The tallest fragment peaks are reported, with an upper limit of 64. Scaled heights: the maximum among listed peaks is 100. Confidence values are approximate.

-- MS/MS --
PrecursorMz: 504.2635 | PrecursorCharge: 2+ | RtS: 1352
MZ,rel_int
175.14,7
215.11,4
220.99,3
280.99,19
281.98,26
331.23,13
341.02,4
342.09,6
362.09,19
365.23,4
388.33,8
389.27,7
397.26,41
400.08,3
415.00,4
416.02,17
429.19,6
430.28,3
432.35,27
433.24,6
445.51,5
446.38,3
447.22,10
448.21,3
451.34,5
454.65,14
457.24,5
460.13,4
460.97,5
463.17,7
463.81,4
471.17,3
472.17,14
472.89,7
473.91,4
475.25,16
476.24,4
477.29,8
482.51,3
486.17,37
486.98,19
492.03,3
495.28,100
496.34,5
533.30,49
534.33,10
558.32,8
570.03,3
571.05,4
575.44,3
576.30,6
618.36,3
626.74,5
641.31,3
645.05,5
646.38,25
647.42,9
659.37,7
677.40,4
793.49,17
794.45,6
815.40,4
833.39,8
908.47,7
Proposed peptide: VDM[+15.9949]LTTGVR 99%
Chemical formula: C41H74N12O15S; Error: +0.7 ppm; Intensity explained: 61%; Cleavages seen: 7 of 8; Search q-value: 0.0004; Order taken from the database: G7-V8
Peak labels: 175.14 = y1, 215.11 = b2, 331.23 = y3, 362.09 = b3, 397.26 = y7²⁺, 432.35 = y4, 433.24 = y4 iso1, 447.22 = a4, 454.65 = y8²⁺, 457.24 = b4-H2O, 475.25 = b4, 476.24 = b4 iso1, 495.28 = precursor-H2O²⁺, 533.30 = y5, 534.33 = y5 iso1, 558.32 = b5-H2O, 576.30 = b5, 646.38 = y6, 647.42 = y6 iso1, 659.37 = b6-H2O, 677.40 = b6, 793.49 = y7, 794.45 = y7 iso1, 815.40 = b8-H2O, 833.39 = b8, 908.47 = y8

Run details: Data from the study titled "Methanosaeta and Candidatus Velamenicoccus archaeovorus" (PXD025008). Sample conditions: run type: fraction series; organism: Methanosaeta and Candidatus Velamenicoccus archaeovorus (enrichment culture); material: cells; medium: methanogenic medium with limonene as carbon source; fraction: gel slice 01. Proteolytic enzyme: trypsin. Instrument: LTQ Orbitrap Velos; fragmentation: CID. Fragment m/z values are accurate only to about 0.5.